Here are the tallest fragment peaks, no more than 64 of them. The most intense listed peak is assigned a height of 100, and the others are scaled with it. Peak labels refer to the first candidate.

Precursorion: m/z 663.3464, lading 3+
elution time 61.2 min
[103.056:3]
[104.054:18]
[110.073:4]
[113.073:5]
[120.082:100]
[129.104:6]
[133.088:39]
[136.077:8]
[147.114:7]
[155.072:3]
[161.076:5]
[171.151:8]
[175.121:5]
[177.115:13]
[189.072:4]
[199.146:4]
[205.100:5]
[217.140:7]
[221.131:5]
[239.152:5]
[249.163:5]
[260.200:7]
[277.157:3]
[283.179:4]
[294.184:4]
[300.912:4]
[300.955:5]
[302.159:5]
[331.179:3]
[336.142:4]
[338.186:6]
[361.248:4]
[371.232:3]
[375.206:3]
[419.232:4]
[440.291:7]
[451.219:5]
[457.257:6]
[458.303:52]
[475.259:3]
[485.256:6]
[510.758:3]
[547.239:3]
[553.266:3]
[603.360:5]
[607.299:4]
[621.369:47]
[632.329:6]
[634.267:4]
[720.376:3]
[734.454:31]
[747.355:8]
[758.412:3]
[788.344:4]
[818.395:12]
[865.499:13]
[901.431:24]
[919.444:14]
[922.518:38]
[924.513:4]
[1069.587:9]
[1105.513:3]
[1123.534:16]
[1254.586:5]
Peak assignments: 104.054 -> imm(M) | 110.073 -> imm(H) | 120.082 -> imm(F) | 129.104 -> y1-H2O | 136.077 -> imm(Y) | 147.114 -> y1 | 161.076 -> internal-GM-CO | 189.072 -> internal-GM | 205.100 -> internal-FG | 249.163 -> internal-IY-CO | 260.200 -> y2 | 277.157 -> internal-IY | 302.159 -> internal-GMI | 336.142 -> internal-FGM | 338.186 -> b3 | 361.248 -> y3 | 440.291 -> y4-H2O | 451.219 -> b8-H2O++ | 458.303 -> y4 | 475.259 -> internal-IYPT | 485.256 -> b4 | 547.239 -> internal-HFFD | 553.266 -> b10-H2O++ | 603.360 -> y5-H2O | 621.369 -> y5 | 632.329 -> b5 | 734.454 -> y6 | 747.355 -> b6 | 818.395 -> b7 | 865.499 -> y7 | 901.431 -> b8-H2O | 919.444 -> b8 | 922.518 -> y8 | 1069.587 -> y9 | 1105.513 -> b10-H2O | 1123.534 -> b10 | 1254.586 -> b11
Peptide call: LSHFFDATFGMIYPTLK (0.99)
Modified residues: none; Monoisotopic mass: 1986.9914 Da; Mass error: +13.1 ppm; Matched intensity: 76%; Bonds covered: 14 of 16

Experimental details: Sample conditions: material: bacterial cells; medium: meat simulation medium; time: exponential growth phase. Proteins were digested with trypsin. Instrument: Q Exactive HF-X (fragmentation by HCD).